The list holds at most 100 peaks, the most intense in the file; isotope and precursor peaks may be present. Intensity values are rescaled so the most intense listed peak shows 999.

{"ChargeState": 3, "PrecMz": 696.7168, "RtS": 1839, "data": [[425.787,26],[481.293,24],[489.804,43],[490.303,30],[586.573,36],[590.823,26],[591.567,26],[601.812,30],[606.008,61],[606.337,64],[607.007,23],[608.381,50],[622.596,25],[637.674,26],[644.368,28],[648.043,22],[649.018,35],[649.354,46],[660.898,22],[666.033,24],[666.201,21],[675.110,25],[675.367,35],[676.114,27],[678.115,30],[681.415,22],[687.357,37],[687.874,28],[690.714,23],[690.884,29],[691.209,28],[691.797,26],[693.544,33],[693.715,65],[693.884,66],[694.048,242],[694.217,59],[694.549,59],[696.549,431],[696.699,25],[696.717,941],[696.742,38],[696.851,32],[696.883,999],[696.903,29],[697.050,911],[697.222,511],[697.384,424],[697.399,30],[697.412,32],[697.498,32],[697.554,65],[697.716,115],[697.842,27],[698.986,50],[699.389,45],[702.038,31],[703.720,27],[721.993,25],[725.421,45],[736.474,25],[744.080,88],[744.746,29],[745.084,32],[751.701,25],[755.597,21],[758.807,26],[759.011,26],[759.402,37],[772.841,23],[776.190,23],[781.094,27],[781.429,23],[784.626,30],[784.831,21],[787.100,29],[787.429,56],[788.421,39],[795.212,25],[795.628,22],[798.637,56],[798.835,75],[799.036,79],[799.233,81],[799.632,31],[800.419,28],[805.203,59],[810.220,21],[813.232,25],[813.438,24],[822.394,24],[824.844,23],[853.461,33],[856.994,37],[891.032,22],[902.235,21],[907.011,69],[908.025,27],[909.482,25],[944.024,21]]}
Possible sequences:
#1 M(ox)KTYVEKVDELKKKYGI (0.90)
Precursor error: -2.4 ppm; Intensity explained: 16%; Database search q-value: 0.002; Source protein: Acyl-CoA-binding protein (Dbi, P31786); Residues: 71-87; Species: Mus musculus; Precursor neutral mass: 2087.129 Da; Residues whose order the peaks leave open: M1-K2, T3-V5, K7-D9, E10-L11, K13-I17
Peak annotations:
* 608.381 = y5
* 736.474 = y6
* 489.804 = y8++
* 660.898 = y11++
* 725.421 = y12++
* 907.011 = y15++
* 481.293 = y8-NH3++
* 690.714 = p-H2O+++
* 696.717 = p+++
* 490.303 = y8++ 13C

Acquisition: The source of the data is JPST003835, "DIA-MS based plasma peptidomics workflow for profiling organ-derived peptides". Organism(s): Mus musculus. Sample conditions: material: liver; extract: endogenous peptide extract. These peptides were analyzed without prior protease digestion. Mass spectrometer used: timsTOF HT.